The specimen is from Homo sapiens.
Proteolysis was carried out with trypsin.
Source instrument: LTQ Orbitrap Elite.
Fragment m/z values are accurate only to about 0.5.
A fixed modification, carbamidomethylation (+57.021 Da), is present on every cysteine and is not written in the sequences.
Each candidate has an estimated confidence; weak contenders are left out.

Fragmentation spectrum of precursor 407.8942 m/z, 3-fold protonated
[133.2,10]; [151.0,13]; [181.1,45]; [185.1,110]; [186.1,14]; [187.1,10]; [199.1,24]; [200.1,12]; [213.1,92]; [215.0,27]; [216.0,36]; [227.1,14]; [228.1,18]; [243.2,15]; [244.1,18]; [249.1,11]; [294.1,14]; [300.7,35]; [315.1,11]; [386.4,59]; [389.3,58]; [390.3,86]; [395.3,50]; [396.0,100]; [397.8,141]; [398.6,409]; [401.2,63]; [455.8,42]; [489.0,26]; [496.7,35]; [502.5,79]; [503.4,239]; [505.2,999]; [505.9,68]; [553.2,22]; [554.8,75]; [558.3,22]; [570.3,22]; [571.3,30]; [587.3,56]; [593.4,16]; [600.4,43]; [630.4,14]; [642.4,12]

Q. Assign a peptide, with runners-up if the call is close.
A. LVVDSHVQYR(+6.02)
Match confidence: almost certain, 99%

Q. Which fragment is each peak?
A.
181.1	y1
185.1	a2
213.1	b2
398.6	y6^2+
455.8	y7^2+
505.2	y8^2+
554.8	y9^2+
571.3	y4